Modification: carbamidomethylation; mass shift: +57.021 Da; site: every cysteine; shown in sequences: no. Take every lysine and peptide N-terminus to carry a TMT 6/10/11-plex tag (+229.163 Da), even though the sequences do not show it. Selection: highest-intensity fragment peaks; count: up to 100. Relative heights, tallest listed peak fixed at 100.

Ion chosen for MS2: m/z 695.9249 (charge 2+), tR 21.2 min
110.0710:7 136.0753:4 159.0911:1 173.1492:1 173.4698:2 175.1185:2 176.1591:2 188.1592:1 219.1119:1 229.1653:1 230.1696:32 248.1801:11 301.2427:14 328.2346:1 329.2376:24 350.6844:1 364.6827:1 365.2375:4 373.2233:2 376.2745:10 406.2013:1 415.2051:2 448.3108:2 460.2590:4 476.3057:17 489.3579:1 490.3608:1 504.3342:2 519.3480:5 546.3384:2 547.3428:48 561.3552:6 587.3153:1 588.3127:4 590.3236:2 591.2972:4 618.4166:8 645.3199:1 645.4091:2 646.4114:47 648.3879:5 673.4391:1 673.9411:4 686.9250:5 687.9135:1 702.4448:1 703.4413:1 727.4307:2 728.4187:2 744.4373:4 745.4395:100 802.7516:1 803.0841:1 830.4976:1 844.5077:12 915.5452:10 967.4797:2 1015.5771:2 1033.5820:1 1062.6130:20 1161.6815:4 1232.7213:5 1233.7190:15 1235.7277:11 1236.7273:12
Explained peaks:
m/z 376.2745: y1
m/z 504.3342: y2
m/z 561.3552: y3
m/z 648.3879: y4
m/z 745.4395: y5
m/z 373.2233: y5++
m/z 844.5077: y6
m/z 915.5452: y7
m/z 1062.6130: y8
m/z 329.2376: b1
m/z 476.3057: b2
m/z 547.3428: b3
m/z 646.4114: b4
m/z 830.4976: b6
m/z 1015.5771: b8
m/z 727.4307: y5-H2O
m/z 728.4187: y5-NH3
m/z 301.2427: a1
m/z 448.3108: a2
m/z 519.3480: a3
m/z 618.4166: a4
m/z 686.9250: p-H2O++
m/z 219.1119: internal FA
m/z 230.1696: whole tag
Possible sequences:
#1 VFAVPSGQK: secure
Mods: only the fixed ones
Precursor mass error: -2.4 ppm
Share of listed intensity explained: 74%
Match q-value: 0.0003
Protein: Putative autophagy protein (CTHT_0002060, G0RZ84)
Residues: 216-224
Taxon: Chaetomium thermophilum
Precursor neutral mass: 1389.835 Da

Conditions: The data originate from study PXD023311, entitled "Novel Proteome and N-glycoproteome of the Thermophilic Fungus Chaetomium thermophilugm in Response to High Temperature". The sample was obtained from Thermochaetoides thermophila. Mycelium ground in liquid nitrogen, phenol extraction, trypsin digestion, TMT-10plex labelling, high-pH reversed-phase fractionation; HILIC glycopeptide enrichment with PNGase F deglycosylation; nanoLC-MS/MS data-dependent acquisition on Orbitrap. Conditions of this sample: strain: CGMCC 3.17990; material: mycelium; medium: CCM medium; time: 3 days growth; temperature: 30, 50 and 55 °C mixed in one TMT set; fraction: 8. Protease: trypsin. Instrument: Q Exactive Plus, HCD.